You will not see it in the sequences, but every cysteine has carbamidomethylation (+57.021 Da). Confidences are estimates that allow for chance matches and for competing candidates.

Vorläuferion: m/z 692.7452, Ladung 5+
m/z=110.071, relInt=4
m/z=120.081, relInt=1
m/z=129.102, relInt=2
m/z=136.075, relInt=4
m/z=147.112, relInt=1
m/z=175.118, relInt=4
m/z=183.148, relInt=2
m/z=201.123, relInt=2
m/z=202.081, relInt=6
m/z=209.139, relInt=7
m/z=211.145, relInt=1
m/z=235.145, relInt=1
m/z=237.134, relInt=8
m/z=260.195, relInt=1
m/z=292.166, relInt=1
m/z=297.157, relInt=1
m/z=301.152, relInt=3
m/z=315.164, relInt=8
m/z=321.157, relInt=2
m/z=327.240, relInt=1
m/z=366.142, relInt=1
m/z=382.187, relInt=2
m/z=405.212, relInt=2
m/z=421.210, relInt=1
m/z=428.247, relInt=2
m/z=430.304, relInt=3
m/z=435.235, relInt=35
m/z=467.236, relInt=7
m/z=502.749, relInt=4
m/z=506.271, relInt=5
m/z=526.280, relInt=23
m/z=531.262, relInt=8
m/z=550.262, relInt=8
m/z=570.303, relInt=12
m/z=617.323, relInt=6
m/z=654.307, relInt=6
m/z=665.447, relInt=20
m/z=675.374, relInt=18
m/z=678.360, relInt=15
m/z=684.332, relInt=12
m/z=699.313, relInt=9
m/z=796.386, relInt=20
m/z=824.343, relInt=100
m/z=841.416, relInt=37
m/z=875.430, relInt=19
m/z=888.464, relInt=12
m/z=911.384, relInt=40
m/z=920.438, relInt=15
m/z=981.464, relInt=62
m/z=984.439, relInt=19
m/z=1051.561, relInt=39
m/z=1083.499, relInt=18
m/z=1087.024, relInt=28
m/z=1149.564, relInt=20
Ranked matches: {"HVYGIPEHAGPLNLPDTNRPDDPLYKDPYR": 0.90}
Mods: none; Molecular formula: C156H231N43O47; Calculated monoisotopic mass: 3458.7008 Da; Error: -3.2 ppm; Explained intensity: 50%; Bonds covered: 14 of 29; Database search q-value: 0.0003; Protein match: Glucosidase II subunit alpha (PPAR00522_LOCUS7393, A0A7S0UX36); Position in protein: 214-243; Order taken from the database: H1-V2, Y3-I5, P6-E7, P11-L14, P15-D16, T17-D22, P23-L24, P28-Y29
Matched peaks: Imm-H 110.071 | Imm-Y 136.075 | y(1) 175.118 | internal IP-CO 183.148 | a(2) 209.139 | internal IP 211.145 | b(2) 237.134 | internal YK 292.166 | y(2)-NH3 321.157 | b(3)-H2O 382.187 | y(6)²⁺ 421.210 | y(3) 435.235 | b(8)²⁺ 467.236 | b(9)²⁺ 502.749 | y(8)²⁺ 526.280 | b(10)²⁺ 531.262 | y(4) 550.262 | b(5) 570.303 | y(5) 678.360 | b(7) 796.386 | y(6) 841.416 | y(14)²⁺ 875.430 | y(16)²⁺ 981.464 | y(8) 1051.561 | y(9)-NH3 1149.564

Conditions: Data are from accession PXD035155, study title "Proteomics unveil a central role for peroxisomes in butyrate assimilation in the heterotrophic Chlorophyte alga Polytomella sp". Taxon: Polytomella sp. SAG 198.80. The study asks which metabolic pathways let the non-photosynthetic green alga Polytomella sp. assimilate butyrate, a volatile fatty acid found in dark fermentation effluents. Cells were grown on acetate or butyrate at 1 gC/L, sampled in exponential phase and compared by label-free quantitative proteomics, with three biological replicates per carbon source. Sample details: strain: SAG 198.80; material: cells; medium: HBP medium with butyrate (1 gC/L); time: exponential growth phase. The digestion used trypsin. Run on Q Exactive HF.